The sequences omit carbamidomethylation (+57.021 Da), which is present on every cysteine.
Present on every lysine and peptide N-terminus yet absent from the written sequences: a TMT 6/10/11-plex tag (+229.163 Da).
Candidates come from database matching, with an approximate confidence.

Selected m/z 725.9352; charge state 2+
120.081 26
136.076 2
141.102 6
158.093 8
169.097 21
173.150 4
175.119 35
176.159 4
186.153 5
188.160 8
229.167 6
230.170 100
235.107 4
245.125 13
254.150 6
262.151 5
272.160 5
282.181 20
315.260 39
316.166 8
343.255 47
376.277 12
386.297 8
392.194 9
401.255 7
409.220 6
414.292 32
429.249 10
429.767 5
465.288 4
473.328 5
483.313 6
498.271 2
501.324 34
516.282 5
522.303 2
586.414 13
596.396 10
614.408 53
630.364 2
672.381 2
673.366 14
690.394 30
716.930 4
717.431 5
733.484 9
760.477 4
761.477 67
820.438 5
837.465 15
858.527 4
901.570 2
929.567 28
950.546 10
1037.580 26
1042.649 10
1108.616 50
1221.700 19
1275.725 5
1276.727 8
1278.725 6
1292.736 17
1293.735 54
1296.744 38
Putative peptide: LASLFPALFSR
Posterior probability: 99%
Formula: C67[13C]4H112N15[15N]O16
Share of listed intensity explained: 79%
Backbone bonds with an ion: 10 of 10
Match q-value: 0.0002
Interpreted peaks:
120.081 F immonium
141.102 internal-PA-CO
158.093 y1-NH3
169.097 internal-PA
175.119 y1
230.170 whole tag
235.107 internal-FS
245.125 y2-NH3
254.150 internal-ASL-H2O
262.151 y2
272.160 internal-ASL
282.181 internal-PAL
315.260 a1
316.166 internal-FPA
343.255 b1
386.297 a2
392.194 y3-NH3
409.220 y3
414.292 b2
429.249 internal-LFPA
473.328 a3
483.313 b3-H2O
501.324 b3
516.282 internal-PALFS
522.303 y4
586.414 a4
596.396 b4-H2O
614.408 b4
672.381 y6-H2O
673.366 y6-NH3
690.394 y6
716.930 prec-H2O++
717.431 prec-H2O++ 13C
733.484 a5
761.477 b5
820.438 y7-NH3
837.465 y7
858.527 b6
901.570 a7
929.567 b7
950.546 y8
1037.580 y9
1042.649 b8
1108.616 y10

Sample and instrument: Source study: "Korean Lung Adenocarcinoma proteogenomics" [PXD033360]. Biological source: Homo sapiens. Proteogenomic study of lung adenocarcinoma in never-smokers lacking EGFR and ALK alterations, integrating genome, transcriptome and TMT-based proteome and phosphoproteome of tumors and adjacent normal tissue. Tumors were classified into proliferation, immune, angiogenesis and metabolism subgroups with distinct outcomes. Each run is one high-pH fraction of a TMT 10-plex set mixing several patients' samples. Experimental condition: material: lung tissue; clinical group: never-smoker lung adenocarcinoma without EGFR or ALK alteration; extract: tryptic peptides, high-pH reversed-phase fraction, global proteome; fraction: 19. Protein cleavage by trypsin. Fragmentation by HCD; spectra measured on Q Exactive.